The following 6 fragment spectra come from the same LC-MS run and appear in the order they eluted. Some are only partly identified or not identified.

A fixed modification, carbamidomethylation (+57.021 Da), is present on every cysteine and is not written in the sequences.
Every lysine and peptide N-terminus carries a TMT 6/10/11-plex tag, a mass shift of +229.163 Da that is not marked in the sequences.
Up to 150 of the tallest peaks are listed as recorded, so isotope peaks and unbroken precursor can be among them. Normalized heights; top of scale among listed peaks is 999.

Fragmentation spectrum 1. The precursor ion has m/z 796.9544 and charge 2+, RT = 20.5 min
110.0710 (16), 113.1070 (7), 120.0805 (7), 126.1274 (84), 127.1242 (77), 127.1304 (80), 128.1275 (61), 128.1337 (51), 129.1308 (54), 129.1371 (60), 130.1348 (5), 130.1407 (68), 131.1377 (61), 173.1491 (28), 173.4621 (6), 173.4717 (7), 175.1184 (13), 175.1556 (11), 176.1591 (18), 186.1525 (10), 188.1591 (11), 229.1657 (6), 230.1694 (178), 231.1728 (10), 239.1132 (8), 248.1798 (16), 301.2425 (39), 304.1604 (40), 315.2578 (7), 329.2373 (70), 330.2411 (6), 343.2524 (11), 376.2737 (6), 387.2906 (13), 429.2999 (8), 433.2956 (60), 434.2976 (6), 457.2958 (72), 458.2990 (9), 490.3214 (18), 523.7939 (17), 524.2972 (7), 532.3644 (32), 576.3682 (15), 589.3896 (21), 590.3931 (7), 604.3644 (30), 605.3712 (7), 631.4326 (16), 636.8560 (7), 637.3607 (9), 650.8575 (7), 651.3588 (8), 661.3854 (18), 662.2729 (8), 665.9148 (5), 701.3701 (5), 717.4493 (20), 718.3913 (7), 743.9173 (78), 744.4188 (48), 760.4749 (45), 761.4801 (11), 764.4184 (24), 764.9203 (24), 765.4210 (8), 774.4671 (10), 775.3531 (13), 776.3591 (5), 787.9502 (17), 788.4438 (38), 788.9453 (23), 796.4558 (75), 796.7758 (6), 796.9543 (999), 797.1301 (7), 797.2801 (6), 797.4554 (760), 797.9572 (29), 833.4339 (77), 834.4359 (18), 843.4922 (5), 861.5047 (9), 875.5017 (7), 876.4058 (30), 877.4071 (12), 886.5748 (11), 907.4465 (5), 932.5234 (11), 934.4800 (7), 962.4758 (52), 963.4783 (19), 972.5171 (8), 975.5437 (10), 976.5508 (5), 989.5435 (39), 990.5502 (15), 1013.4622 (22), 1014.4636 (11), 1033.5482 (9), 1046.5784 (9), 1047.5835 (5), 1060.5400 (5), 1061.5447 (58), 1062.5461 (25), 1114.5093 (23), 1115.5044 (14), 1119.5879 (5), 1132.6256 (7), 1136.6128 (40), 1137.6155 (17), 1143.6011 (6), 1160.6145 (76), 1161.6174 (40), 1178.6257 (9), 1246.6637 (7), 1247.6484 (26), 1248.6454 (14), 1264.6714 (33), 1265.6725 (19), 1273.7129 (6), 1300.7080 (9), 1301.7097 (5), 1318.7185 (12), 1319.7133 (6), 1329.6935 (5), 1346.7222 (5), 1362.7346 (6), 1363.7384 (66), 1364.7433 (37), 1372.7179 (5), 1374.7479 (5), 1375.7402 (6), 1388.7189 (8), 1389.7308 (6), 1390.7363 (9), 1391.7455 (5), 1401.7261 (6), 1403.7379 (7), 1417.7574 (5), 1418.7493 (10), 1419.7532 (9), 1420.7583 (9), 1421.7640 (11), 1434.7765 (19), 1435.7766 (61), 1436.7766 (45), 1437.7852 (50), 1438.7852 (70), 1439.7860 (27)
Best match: unidentified

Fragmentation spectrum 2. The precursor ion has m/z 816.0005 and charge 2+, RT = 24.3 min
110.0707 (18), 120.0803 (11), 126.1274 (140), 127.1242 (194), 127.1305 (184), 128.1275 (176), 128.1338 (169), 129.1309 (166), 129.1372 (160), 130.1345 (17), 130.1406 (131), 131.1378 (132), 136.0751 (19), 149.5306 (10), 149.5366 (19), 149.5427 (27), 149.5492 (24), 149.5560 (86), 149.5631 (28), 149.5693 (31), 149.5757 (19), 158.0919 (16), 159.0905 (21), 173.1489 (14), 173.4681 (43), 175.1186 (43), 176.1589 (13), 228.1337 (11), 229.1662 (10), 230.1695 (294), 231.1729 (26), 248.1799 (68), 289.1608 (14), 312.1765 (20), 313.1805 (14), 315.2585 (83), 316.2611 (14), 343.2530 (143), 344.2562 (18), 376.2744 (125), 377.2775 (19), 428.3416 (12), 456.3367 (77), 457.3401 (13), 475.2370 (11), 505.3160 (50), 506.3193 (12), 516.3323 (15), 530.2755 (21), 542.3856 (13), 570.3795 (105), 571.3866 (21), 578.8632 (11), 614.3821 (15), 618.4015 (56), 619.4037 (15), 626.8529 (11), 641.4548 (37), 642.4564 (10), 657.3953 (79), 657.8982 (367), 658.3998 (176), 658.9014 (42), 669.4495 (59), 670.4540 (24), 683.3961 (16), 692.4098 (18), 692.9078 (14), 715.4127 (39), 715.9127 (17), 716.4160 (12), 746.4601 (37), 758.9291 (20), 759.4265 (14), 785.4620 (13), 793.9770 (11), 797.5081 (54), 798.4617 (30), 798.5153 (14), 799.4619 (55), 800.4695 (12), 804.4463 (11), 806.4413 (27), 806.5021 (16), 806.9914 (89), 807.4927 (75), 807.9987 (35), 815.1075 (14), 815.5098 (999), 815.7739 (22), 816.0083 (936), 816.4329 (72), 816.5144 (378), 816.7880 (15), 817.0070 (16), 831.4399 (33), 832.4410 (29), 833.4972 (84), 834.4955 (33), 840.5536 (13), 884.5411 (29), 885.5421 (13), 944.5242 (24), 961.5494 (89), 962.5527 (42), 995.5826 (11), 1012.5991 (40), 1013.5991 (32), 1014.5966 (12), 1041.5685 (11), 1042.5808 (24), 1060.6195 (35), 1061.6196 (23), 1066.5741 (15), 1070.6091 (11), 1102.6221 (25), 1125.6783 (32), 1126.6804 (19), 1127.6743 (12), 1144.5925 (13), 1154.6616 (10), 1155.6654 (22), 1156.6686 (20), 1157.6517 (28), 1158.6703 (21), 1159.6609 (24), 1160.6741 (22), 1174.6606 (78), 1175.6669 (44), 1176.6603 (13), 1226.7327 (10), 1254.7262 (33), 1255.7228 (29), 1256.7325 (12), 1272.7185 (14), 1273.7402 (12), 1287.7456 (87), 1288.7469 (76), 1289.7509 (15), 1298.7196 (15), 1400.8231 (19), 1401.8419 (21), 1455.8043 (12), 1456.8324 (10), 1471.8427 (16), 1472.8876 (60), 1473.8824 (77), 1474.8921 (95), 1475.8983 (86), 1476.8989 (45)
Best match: ILNVQSQLEK with an M+1 precursor
Reliability: 99%
Not ruled out: none found
Modifications: only the fixed ones | Formula: C67[13C]8H130N16[15N]2O21 | Cleavages seen: 9 of 9 | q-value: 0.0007
Peak assignments: 376.2744 [y1] | 505.3160 [y2] | 618.4015 [y3] | 746.4601 [y4] | 833.4972 [y5] | 961.5494 [y6] | 1060.6195 [y7] | 1174.6606 [y8] | 1287.7456 [y9] | 343.2530 [b1] | 456.3367 [b2] | 570.3795 [b3] | 669.4495 [b4] | 797.5081 [b5] | 884.5411 [b6] | 1012.5991 [b7] | 1125.6783 [b8] | 1254.7262 [b9] | 944.5242 [y6-NH3] | 315.2585 [a1] | 428.3416 [a2] | 542.3856 [a3] | 641.4548 [a4] | 1226.7327 [a9] | 806.5021 [parent-H2O^2+] | 806.9914 [parent-NH3^2+] | 230.1695 [tag ion] | 126.1274 [reporter] | 127.1242 [reporter] | 127.1305 [reporter] | 128.1275 [reporter] | 128.1338 [reporter] | 129.1309 [reporter] | 129.1372 [reporter] | 130.1345 [reporter] | 130.1406 [reporter] | 131.1378 [reporter] | 231.1729 [tag ion iso1] | 316.2611 [a1 iso1] | 344.2562 [b1 iso1] | 377.2775 [y1 iso1] | 457.3401 [b2 iso1] | 506.3193 [y2 iso1] | 571.3866 [b3 iso1] | 619.4037 [y3 iso1] | 642.4564 [a4 iso1] | 670.4540 [b4 iso1] | 798.5153 [b5 iso1] | 807.4927 [parent-NH3^2+ iso1] | 807.9987 [parent-NH3^2+ iso2] | 834.4955 [y5 iso1] | 885.5421 [b6 iso1] | 962.5527 [y6 iso1] | 1013.5991 [b7 iso1] | 1014.5966 [b7 iso2] | 1061.6196 [y7 iso1] | 1126.6804 [b8 iso1] | 1127.6743 [b8 iso2] | 1175.6669 [y8 iso1] | 1176.6603 [y8 iso2] | 1255.7228 [b9 iso1] | 1256.7325 [b9 iso2] | 1288.7469 [y9 iso1] | 1289.7509 [y9 iso2]

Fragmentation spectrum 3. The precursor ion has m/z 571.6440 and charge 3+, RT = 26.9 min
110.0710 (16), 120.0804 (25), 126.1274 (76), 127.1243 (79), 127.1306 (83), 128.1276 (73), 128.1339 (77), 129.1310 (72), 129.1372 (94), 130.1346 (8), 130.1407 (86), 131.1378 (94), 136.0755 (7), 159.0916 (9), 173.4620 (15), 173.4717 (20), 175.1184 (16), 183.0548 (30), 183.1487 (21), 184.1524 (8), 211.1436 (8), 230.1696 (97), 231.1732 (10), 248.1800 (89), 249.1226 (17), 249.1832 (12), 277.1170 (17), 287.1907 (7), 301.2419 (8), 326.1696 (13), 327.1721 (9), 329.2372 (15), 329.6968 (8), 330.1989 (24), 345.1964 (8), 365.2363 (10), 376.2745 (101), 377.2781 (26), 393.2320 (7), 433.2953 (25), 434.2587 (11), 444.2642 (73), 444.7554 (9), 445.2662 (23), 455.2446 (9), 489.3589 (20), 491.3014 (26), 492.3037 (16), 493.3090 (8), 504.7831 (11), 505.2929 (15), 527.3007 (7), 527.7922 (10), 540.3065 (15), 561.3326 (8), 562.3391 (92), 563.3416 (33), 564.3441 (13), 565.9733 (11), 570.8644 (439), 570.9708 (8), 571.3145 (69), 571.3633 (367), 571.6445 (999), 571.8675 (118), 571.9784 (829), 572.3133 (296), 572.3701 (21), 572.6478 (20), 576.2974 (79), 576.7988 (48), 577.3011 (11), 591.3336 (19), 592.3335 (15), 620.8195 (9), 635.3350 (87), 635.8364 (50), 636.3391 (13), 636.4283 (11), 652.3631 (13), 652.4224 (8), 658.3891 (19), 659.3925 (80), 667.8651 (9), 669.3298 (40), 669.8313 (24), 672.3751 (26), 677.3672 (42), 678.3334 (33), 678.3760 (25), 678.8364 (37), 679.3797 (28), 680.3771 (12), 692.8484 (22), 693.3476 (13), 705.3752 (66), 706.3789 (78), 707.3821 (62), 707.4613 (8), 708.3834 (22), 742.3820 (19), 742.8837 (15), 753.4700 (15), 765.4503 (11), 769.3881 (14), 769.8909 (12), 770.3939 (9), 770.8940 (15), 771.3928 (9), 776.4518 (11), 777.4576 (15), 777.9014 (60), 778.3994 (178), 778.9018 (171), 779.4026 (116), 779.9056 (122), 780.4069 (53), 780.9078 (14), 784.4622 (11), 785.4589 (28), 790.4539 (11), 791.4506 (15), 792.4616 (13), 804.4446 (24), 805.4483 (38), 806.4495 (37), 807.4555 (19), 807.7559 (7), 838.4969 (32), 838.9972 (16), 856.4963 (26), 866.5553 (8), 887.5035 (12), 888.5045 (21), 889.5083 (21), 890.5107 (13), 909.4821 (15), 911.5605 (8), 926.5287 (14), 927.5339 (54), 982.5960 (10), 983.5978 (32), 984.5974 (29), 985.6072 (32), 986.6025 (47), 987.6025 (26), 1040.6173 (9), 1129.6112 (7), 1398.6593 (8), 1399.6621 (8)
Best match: no reliable match

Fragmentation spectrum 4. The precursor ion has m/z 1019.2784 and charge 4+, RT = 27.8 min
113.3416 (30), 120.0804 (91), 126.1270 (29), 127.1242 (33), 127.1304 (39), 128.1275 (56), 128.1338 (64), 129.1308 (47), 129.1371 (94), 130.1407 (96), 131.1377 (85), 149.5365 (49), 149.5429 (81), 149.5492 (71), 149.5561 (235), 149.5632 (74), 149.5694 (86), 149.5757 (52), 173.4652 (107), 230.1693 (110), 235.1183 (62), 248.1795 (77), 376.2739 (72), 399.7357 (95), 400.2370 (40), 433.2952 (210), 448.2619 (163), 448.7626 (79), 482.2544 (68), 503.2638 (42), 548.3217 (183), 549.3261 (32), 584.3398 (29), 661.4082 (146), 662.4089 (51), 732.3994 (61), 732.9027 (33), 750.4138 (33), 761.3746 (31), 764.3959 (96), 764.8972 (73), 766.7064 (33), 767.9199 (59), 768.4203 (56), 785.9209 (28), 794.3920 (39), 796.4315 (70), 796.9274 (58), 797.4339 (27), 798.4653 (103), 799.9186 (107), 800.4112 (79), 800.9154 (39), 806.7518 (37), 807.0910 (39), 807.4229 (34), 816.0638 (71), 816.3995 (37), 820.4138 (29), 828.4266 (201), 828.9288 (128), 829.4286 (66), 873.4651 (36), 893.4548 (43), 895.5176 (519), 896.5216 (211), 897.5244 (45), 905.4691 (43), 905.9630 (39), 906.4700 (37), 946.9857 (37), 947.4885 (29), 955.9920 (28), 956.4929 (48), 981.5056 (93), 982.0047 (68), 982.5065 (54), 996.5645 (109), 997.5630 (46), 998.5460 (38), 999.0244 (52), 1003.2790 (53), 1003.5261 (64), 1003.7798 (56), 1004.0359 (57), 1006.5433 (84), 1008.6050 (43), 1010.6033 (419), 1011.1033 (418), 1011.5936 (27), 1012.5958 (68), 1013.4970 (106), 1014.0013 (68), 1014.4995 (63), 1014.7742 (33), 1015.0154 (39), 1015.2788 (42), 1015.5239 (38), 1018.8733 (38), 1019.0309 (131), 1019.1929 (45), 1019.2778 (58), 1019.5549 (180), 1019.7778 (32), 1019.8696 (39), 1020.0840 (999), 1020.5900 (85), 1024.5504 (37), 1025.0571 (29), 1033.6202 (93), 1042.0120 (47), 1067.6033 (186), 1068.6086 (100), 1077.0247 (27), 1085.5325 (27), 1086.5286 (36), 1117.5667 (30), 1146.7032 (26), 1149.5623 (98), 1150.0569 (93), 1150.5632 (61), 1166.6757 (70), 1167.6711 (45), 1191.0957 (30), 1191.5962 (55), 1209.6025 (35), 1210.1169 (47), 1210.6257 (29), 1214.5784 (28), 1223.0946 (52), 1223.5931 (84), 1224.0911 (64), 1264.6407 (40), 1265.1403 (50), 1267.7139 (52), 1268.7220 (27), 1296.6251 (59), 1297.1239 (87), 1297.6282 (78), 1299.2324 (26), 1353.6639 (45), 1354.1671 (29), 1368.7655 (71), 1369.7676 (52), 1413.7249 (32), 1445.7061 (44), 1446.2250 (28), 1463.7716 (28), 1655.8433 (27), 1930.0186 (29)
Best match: HDRPFLLSM[Oxidation]ANAGPGTN[Deamidated]GSQFFITTVATPHLDGK with an M+1 precursor
Reliability: 90%
Not ruled out: none found
Modifications: oxidation on M9 and deamidation on N17 | Formula: C176[13C]8H284N46[15N]2O54S | Cleavages seen: 23 of 33
Peak assignments: 376.2739 [y1] | 433.2952 [y2] | 548.3217 [y3] | 661.4082 [y4] | 798.4653 [y5] | 399.7357 [y5^2+] | 895.5176 [y6] | 448.2619 [y6^2+] | 996.5645 [y7] | 1067.6033 [y8] | 1166.6757 [y9] | 1267.7139 [y10] | 1368.7655 [y11] | 1024.5504 [y17^2+] | 806.7518 [y21^3+] | 482.2544 [b2] | 764.3959 [b11^2+] | 799.9186 [b12^2+] | 1655.8433 [b13] | 828.4266 [b13^2+] | 905.4691 [b15^2+] | 955.9920 [b16^2+] | 1013.4970 [b17^2+] | 1042.0120 [b18^2+] | 1085.5325 [b19^2+] | 1149.5623 [b20^2+] | 766.7064 [b20^3+] | 1223.0946 [b21^2+] | 1296.6251 [b22^2+] | 1264.6407 [y23-H2O^2+] | 946.9857 [b16-H2O^2+] | 1077.0247 [b19-NH3^2+] | 1214.5784 [b21-NH3^2+] | 1445.7061 [b25-NH3^2+] | 1014.7742 [parent-NH3^4+] | 1019.0309 [parent^4+] | 235.1183 [internal PH] | 120.0804 [Imm-F] | 230.1693 [tag ion] | 126.1270 [reporter] | 127.1242 [reporter] | 127.1304 [reporter] | 128.1275 [reporter] | 128.1338 [reporter] | 129.1308 [reporter] | 129.1371 [reporter] | 130.1407 [reporter] | 131.1377 [reporter] | 400.2370 [y5^2+ iso1] | 448.7626 [y6^2+ iso1] | 549.3261 [y3 iso1] | 662.4089 [y4 iso1] | 764.8972 [b11^2+ iso1] | 807.0910 [y21^3+ iso1] | 807.4229 [y21^3+ iso2] | 828.9288 [b13^2+ iso1] | 829.4286 [b13^2+ iso2] | 896.5216 [y6 iso1] | 897.5244 [y6 iso2] | 905.9630 [b15^2+ iso1] | 906.4700 [b15^2+ iso2] | 947.4885 [b16-H2O^2+ iso1] | 956.4929 [b16^2+ iso1] | 997.5630 [y7 iso1] | 1014.0013 [b17^2+ iso1] | 1014.4995 [b17^2+ iso2] | 1019.2778 [parent^4+ iso1] | 1025.0571 [y17^2+ iso1] | 1068.6086 [y8 iso1] | 1150.0569 [b20^2+ iso1] | 1150.5632 [b20^2+ iso2] | 1167.6711 [y9 iso1] | 1223.5931 [b21^2+ iso1] | 1224.0911 [b21^2+ iso2] | 1265.1403 [y23-H2O^2+ iso1] | 1268.7220 [y10 iso1] | 1297.1239 [b22^2+ iso1] | 1297.6282 [b22^2+ iso2] | 1369.7676 [y11 iso1]

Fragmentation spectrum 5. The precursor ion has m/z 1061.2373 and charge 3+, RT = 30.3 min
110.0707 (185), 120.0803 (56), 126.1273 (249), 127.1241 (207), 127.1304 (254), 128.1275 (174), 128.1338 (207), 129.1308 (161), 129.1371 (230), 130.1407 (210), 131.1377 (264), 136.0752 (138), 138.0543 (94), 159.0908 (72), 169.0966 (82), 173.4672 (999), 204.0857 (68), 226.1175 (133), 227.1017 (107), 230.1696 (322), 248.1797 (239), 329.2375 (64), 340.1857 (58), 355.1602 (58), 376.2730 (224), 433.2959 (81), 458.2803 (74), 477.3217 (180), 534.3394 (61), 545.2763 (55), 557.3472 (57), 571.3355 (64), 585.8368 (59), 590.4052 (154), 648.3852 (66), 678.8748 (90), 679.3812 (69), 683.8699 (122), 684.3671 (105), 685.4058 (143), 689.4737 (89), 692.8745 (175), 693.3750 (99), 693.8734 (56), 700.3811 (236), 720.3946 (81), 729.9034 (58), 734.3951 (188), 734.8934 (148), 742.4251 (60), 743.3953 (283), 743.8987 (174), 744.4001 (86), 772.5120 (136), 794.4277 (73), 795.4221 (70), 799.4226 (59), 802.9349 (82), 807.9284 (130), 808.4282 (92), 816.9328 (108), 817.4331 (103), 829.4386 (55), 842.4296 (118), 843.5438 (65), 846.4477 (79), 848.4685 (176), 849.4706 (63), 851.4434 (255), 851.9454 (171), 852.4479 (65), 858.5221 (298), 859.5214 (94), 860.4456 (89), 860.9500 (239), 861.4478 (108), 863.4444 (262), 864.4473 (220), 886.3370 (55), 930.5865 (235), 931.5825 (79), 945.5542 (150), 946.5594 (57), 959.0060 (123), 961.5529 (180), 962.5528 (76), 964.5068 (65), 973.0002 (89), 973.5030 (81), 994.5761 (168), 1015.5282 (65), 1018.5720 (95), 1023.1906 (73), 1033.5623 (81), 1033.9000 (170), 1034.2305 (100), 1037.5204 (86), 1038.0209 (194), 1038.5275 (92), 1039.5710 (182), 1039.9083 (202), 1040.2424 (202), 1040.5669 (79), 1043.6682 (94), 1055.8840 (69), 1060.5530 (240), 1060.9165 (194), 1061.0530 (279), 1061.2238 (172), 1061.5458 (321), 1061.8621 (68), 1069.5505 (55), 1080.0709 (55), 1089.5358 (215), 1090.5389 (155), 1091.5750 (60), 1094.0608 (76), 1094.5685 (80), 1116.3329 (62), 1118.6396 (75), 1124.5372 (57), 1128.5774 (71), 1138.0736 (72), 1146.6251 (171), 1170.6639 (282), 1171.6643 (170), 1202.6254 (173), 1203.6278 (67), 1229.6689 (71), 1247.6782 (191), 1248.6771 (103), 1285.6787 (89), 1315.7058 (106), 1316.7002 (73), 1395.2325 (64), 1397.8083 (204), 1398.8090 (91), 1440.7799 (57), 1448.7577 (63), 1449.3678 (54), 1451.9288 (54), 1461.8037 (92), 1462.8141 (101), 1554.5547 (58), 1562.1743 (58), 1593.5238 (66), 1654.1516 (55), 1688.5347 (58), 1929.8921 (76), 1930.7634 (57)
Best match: VEVQYLGQTHTFSPQEISAM[Oxidation]VLTK with an M+1 precursor
Reliability: 99%
Not ruled out: none found
Modifications: oxidation on M20 | Formula: C137[13C]8H232N32[15N]2O43S | Cleavages seen: 20 of 23 | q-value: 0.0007
Peak assignments: 376.2730 [y1] | 477.3217 [y2] | 590.4052 [y3] | 689.4737 [y4] | 994.5761 [y7] | 1461.8037 [y11] | 329.2375 [b1] | 458.2803 [b2] | 557.3472 [b3] | 685.4058 [b4] | 848.4685 [b5] | 961.5529 [b6] | 1018.5720 [b7] | 1146.6251 [b8] | 1247.6782 [b9] | 692.8745 [b10^2+] | 743.3953 [b11^2+] | 816.9328 [b12^2+] | 860.4456 [b13^2+] | 973.0002 [b15^2+] | 1037.5204 [b16^2+] | 1094.0608 [b17^2+] | 772.5120 [y5-CH4SO] | 843.5438 [y6-CH4SO] | 1043.6682 [y8-CH4SO] | 1397.8083 [y11-CH4SO] | 959.0060 [y15-NH3^2+] | 1229.6689 [b9-H2O] | 683.8699 [b10-H2O^2+] | 734.3951 [b11-H2O^2+] | 807.9284 [b12-H2O^2+] | 851.4434 [b13-H2O^2+] | 1128.5774 [b18-H2O^2+] | 1118.6396 [a8] | 1039.5710 [parent-CH4SO^3+] | 355.1602 [internal PQE] | 110.0707 [Imm-H] | 120.0803 [Imm-F] | 136.0752 [Imm-Y] | 230.1696 [tag ion] | 126.1273 [reporter] | 127.1241 [reporter] | 127.1304 [reporter] | 128.1275 [reporter] | 128.1338 [reporter] | 129.1308 [reporter] | 129.1371 [reporter] | 130.1407 [reporter] | 131.1377 [reporter] | 684.3671 [b10-H2O^2+ iso1] | 693.3750 [b10^2+ iso1] | 693.8734 [b10^2+ iso2] | 734.8934 [b11-H2O^2+ iso1] | 743.8987 [b11^2+ iso1] | 744.4001 [b11^2+ iso2] | 808.4282 [b12-H2O^2+ iso1] | 817.4331 [b12^2+ iso1] | 849.4706 [b5 iso1] | 851.9454 [b13-H2O^2+ iso1] | 852.4479 [b13-H2O^2+ iso2] | 860.9500 [b13^2+ iso1] | 861.4478 [b13^2+ iso2] | 962.5528 [b6 iso1] | 973.5030 [b15^2+ iso1] | 1038.0209 [b16^2+ iso1] | 1038.5275 [b16^2+ iso2] | 1039.9083 [parent-CH4SO^3+ iso1] | 1040.2424 [parent-CH4SO^3+ iso2] | 1094.5685 [b17^2+ iso1] | 1248.6771 [b9 iso1] | 1398.8090 [y11-CH4SO iso1] | 1462.8141 [y11 iso1]

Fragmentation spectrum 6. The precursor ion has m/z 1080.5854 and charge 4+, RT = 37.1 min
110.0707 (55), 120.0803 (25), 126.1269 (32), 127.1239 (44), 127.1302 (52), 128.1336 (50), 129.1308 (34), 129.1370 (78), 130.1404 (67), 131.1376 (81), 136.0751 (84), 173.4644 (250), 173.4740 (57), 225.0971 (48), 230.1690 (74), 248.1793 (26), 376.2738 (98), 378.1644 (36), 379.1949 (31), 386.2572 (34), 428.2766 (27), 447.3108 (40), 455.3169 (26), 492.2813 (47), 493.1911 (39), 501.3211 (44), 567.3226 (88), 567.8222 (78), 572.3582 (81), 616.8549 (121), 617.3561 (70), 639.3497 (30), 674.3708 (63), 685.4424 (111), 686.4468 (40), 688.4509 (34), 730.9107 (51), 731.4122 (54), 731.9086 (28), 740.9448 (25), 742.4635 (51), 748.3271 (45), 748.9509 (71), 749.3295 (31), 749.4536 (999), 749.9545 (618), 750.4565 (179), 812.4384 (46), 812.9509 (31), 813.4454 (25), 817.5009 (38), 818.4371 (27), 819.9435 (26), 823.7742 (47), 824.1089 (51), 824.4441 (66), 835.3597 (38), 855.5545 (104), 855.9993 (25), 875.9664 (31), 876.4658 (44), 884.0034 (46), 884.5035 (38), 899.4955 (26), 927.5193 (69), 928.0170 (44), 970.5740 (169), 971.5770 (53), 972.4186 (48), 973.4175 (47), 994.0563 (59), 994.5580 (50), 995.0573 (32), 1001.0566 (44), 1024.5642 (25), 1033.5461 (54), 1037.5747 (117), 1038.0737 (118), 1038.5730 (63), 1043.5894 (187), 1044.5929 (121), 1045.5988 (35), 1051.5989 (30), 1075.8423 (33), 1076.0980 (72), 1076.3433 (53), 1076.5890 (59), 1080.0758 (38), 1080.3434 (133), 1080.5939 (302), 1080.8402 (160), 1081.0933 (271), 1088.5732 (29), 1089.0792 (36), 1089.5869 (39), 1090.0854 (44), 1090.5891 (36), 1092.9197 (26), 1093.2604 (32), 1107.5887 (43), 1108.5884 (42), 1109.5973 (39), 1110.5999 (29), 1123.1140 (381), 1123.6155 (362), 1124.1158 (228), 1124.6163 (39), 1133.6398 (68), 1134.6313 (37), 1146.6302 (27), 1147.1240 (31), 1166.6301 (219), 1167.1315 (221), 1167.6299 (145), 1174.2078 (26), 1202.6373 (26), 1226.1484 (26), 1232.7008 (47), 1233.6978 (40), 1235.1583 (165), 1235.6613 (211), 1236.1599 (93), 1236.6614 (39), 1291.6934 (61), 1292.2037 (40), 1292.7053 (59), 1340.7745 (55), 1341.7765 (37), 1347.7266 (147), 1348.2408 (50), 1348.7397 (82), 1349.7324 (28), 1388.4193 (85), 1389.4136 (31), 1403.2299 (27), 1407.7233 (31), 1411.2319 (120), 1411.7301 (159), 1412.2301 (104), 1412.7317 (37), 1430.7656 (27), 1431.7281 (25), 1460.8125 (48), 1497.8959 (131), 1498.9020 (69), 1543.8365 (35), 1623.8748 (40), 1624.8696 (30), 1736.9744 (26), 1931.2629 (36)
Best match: SLAALGLDYVDLYLIHSPFFSGPDPKPEELQAK with an M+1 precursor
Reliability: 90%
Not ruled out: none found
Modifications: only the fixed ones | Formula: C194[13C]12H316N41[15N]3O56 | Cleavages seen: 24 of 32 | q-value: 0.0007
Peak assignments: 376.2738 [y1] | 447.3108 [y2] | 688.4509 [y4] | 817.5009 [y5] | 1043.5894 [y7] | 1497.8959 [y9] | 749.4536 [y9^2+] | 884.0034 [y12^2+] | 927.5193 [y13^2+] | 1001.0566 [y14^2+] | 1123.1140 [y16^2+] | 1166.6301 [y17^2+] | 1235.1583 [y18^2+] | 823.7742 [y18^3+] | 1291.6934 [y19^2+] | 1543.8365 [y23^2+] | 501.3211 [b3] | 572.3582 [b4] | 685.4424 [b5] | 742.4635 [b6] | 855.5545 [b7] | 970.5740 [b8] | 1133.6398 [b9] | 1232.7008 [b10] | 1347.7266 [b11] | 1460.8125 [b12] | 1623.8748 [b13] | 1736.9744 [b14] | 994.0563 [b16^2+] | 1037.5747 [b17^2+] | 1411.2319 [b24^2+] | 740.9448 [y9-NH3^2+] | 1226.1484 [y18-H2O^2+] | 1075.8423 [parent-H2O^4+] | 1080.3434 [parent^4+] | 225.0971 [internal HS] | 378.1644 [internal DYV] | 455.3169 [internal PK] | 493.1911 [internal DYVD] | 110.0707 [Imm-H] | 120.0803 [Imm-F] | 136.0751 [Imm-Y] | 230.1690 [tag ion] | 126.1269 [reporter] | 127.1239 [reporter] | 127.1302 [reporter] | 128.1336 [reporter] | 129.1308 [reporter] | 129.1370 [reporter] | 130.1404 [reporter] | 131.1376 [reporter] | 686.4468 [b5 iso1] | 749.9545 [y9^2+ iso1] | 750.4565 [y9^2+ iso2] | 824.1089 [y18^3+ iso1] | 824.4441 [y18^3+ iso2] | 884.5035 [y12^2+ iso1] | 928.0170 [y13^2+ iso1] | 971.5770 [b8 iso1] | 994.5580 [b16^2+ iso1] | 995.0573 [b16^2+ iso2] | 1038.0737 [b17^2+ iso1] | 1038.5730 [b17^2+ iso2] | 1044.5929 [y7 iso1] | 1045.5988 [y7 iso2] | 1076.0980 [parent-H2O^4+ iso1] | 1076.3433 [parent-H2O^4+ iso2] | 1076.5890 [parent-H2O^4+ iso3] | 1080.5939 [parent^4+ iso1] | 1080.8402 [parent^4+ iso2] | 1081.0933 [parent^4+ iso3] | 1123.6155 [y16^2+ iso1] | 1124.1158 [y16^2+ iso2] | 1124.6163 [y16^2+ iso3] | 1167.1315 [y17^2+ iso1] | 1167.6299 [y17^2+ iso2] | 1233.6978 [b10 iso1] | 1235.6613 [y18^2+ iso1] | 1236.1599 [y18^2+ iso2] | 1236.6614 [y18^2+ iso3] | 1292.2037 [y19^2+ iso1] | 1292.7053 [y19^2+ iso2] | 1348.7397 [b11 iso1] | 1349.7324 [b11 iso2] | 1411.7301 [b24^2+ iso1] | 1412.2301 [b24^2+ iso2] | 1412.7317 [b24^2+ iso3] | 1498.9020 [y9 iso1] | 1624.8696 [b13 iso1]

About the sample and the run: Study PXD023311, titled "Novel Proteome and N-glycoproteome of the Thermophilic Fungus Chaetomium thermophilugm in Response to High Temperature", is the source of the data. The sample comes from Thermochaetoides thermophila. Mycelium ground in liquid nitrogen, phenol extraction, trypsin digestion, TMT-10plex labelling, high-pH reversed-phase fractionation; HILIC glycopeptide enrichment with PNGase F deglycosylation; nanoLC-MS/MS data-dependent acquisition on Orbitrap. Conditions of this sample: strain: CGMCC 3.17990; material: mycelium; medium: CCM medium; time: 3 days growth; temperature: 30, 50 and 55 °C mixed in one TMT set; fraction: 14. Protease used: trypsin. Precursors were fragmented using HCD; instrument: Q Exactive Plus.